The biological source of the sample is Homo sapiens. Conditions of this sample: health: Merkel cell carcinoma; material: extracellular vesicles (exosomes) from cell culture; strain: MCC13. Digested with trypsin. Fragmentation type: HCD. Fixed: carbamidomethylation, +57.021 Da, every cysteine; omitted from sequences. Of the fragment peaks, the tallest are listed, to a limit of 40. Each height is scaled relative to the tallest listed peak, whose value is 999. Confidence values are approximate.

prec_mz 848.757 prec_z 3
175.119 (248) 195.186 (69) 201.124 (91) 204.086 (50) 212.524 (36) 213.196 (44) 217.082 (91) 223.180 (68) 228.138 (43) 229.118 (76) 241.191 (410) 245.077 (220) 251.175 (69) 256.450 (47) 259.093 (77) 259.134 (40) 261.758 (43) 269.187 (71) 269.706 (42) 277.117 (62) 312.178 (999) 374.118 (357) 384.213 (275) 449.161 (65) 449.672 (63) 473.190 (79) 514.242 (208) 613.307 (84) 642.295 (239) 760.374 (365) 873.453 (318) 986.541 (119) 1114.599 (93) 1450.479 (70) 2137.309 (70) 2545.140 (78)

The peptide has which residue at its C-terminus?
Arginine, i.e. R.

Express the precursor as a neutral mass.
Mass (neutral) 2543.249 Da, computed as (m/z − 1.00728) × 3.

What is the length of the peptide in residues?
Peptide length = 21 residues.

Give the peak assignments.
  175.12 y(1) +R
  312.18 y(2) +H
  514.24 y(4) +SD
  613.31 y(5) +V
  760.37 y(6) +F
  873.45 y(7) +L
  986.54 y(8) +L
  1114.60 y(9) +Q
  269.19 b(2) +(+42.01)-IL
  384.21 b(3) +D
  642.30 b(5) +EE
  251.18 b(2)-H2O
  241.19 a(2)
  201.12 int(LD-CO)
  217.08 int(DE-CO)
  229.12 int(LD)
  245.08 int(DE)
  259.09 int(EE)
  277.12 int(FE)
  374.12 int(DEE)
  473.19 int(DEEV)

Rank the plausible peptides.
(+42.01)-ILDEEVFEGDIQQLLFVSDHR, probability 0.99

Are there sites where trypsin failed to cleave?
Missed sites: 0.